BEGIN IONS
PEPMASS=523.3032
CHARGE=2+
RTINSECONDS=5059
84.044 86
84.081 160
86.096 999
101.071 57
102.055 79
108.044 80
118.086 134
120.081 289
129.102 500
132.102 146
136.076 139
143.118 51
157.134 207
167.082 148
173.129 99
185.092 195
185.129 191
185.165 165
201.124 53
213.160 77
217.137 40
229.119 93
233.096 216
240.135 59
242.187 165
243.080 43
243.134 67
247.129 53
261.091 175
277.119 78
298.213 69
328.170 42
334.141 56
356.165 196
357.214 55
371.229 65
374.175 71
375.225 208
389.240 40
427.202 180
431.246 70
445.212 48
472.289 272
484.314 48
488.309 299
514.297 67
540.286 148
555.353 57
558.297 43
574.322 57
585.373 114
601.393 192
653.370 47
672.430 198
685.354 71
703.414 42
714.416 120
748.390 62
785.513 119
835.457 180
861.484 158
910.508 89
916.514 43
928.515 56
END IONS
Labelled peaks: {"y1": 118.09, "y2": 247.13, "y3": 375.23, "y4": 488.31, "y5": 601.39, "y6": 672.43, "y7": 785.51, "b2": 261.09, "b3": 374.18, "b4": 445.21, "b5": 558.30, "b8": 928.52, "y2-H2O": 229.12, "y3-H2O": 357.21, "b2-H2O": 243.08, "b3-H2O": 356.17, "b4-H2O": 427.20, "b5-H2O": 540.29, "b6-H2O": 653.37, "b8-H2O": 910.51, "a1": 102.06, "a2": 233.10, "precursor-H2O++": 514.30, "int LA-CO": 157.13, "int LA": 185.13, "int LK": 242.19, "int LAI": 298.21, "int LKE": 371.23, "int ILKE": 484.31, "imm(E-H2O)": 84.04, "imm(K-NH3)": 84.08, "imm(L/I)": 86.10}
Ranking:
1. EMLAILKEV - almost certain
Mods: none
Chemical formula: C47H84N10O14S
Theoretical neutral mass: 1044.5889 Da
Mass error: +2.8 ppm
Bonds covered: 7 of 8
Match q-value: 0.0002
Organism: Homo sapiens
Measured neutral mass: 1044.592 Da

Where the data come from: The biological material was derived from Homo sapiens. Sample conditions: run type: fraction series; strain: SK-N-MC expressing HLA-A*02:01; material: cells; health: Ewing sarcoma; treatment: interferon gamma; dose: 100 IU/mL; time: 24 h; extract: HLA class I peptides (bb7.2 immunoprecipitation); fraction: 3. Protease: none. Data were collected with HCD fragmentation on Orbitrap Fusion.